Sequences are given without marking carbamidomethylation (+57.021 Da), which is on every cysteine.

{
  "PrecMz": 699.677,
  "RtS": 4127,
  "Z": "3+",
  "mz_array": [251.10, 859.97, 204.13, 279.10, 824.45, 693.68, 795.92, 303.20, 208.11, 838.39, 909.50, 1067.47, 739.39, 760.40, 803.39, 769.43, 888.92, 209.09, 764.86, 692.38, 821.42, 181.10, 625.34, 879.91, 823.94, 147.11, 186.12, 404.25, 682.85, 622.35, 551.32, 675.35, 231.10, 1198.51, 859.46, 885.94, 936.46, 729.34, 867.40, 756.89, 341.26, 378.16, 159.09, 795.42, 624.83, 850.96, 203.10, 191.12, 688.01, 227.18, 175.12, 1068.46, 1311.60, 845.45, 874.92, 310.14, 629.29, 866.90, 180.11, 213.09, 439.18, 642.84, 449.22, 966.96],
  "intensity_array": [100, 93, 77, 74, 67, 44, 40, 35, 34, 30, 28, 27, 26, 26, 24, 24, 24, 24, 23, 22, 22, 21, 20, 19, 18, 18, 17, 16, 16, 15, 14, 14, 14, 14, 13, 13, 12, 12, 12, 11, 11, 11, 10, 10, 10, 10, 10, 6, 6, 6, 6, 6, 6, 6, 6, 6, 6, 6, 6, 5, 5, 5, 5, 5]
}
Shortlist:
1. QPTEEEVRDMLFAFTVGK - 90%
PTMs: none | Bonds covered: 13 of 17 | Taxon: Caulobacter vibrioides
Peak annotations: 147.11 -> y1 +K | 204.13 -> y2 +G | 303.20 -> y3 +V | 404.25 -> y4 +T | 551.32 -> y5 +F | 622.35 -> y6 +A | 769.43 -> y7 +F | 642.84 -> y11++ | 692.38 -> y12++ +V | 756.89 -> y13++ +E | 821.42 -> y14++ +E | 885.94 -> y15++ +E | 936.46 -> y16++ +T | 186.12 -> y2-H2O | 208.11 -> b2-H2O | 209.09 -> b2-NH3 | 310.14 -> b3-NH3 | 439.18 -> b4-NH3 | 1067.47 -> b9-NH3 | 1198.51 -> b10-NH3 | 1311.60 -> b11-NH3 | 729.34 -> b12-H2O++ | 764.86 -> b13-H2O++ | 838.39 -> b14-H2O++ | 888.92 -> b15-H2O++ | 966.96 -> b17-H2O++ | 693.68 -> p-H2O+++ | 203.10 -> internal TE-CO | 213.09 -> internal TE-H2O | 231.10 -> internal TE

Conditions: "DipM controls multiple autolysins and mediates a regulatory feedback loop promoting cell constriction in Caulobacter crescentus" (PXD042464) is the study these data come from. Sample origin: Caulobacter vibrioides. Sample conditions: strain: NA1000 derivative; material: cells; extract: anti-FLAG co-immunoprecipitation after formaldehyde crosslinking. The digestion used trypsin. The spectra come from Q Exactive Plus, and fragmentation was by HCD.